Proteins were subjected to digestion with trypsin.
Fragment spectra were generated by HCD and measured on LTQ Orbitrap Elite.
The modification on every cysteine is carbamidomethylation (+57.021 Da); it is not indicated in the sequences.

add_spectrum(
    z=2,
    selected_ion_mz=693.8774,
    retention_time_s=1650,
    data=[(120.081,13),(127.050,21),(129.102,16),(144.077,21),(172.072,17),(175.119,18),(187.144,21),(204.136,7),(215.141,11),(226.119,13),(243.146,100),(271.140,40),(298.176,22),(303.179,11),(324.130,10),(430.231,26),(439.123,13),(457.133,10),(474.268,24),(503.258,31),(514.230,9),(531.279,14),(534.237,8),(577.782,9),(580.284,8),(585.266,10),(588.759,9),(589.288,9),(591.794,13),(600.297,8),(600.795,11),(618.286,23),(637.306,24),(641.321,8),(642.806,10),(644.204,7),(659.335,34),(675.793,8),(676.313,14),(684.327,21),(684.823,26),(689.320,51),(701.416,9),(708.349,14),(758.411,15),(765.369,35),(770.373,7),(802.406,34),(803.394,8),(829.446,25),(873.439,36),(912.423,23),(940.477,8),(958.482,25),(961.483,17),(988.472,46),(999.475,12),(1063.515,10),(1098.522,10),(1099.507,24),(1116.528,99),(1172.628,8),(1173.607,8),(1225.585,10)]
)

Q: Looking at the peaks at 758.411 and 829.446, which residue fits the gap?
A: With a residue mass of 71.037, alanine (A) matches the gap of 71.035.

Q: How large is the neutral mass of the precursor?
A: The m/z less the proton mass (1.00728), all multiplied by 2, is 1385.740 Da.

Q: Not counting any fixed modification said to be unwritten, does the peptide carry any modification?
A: No, nothing to report.

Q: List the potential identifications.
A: ITTIEAVGATPEGK
Conf.: 99%
Other contenders: none found

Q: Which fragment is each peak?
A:
129.10  y1-H2O
187.14  a2
204.14  y2
215.14  b2
298.18  b3-H2O
430.23  y4
531.28  y5
641.32  y7-H2O
659.34  y7
758.41  y8
829.45  y9
940.48  y10-H2O
958.48  y10
1172.63  y12

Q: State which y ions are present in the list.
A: y2, y4, y5, y7, y8, y9, y10 and y12.

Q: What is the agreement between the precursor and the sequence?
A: The computed m/z is 693.8774; the error is therefore 0.0 ppm.

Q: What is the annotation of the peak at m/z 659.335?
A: m/z 659.335 = y7; the last 7 residues (GATPEGK), charge 1+.

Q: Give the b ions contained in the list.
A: b2.